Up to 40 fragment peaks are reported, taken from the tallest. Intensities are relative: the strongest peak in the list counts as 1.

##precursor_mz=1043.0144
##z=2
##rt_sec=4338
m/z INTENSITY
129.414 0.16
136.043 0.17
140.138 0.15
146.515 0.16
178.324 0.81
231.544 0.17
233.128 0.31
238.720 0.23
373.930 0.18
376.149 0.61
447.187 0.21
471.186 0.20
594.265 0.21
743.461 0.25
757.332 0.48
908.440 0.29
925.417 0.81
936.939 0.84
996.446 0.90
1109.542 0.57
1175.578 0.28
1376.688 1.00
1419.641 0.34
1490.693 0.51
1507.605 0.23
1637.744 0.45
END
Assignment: LVGPNC[+125.0477]PGIIAPAPNGGGC[+125.0477]K
Match confidence: very likely, 90%
Mods: N-ethylmaleimide on C6 and N-ethylmaleimide on C19 | Elemental formula: C91H145N25O27S2 | Neutral mass: 2084.014 Da | Order not fixed by the main ion series: L1-V2, P4-C6, P7-I9, P12-A13, P14-K20
Ions assigned: 757.33 y7; 908.44 y17^2; 925.42 y9; 936.94 y18^2; 996.45 y10; 1109.54 y11; 1376.69 y14

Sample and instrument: The study's record names Yarrowia lipolytica and Rhodotorula toruloides. Sample conditions: strain: IFO0880; material: cells; method: label-free data-dependent acquisition, Orbitrap Fusion Lumos. The digesting enzyme was trypsin. Which fragmentation method? HCD.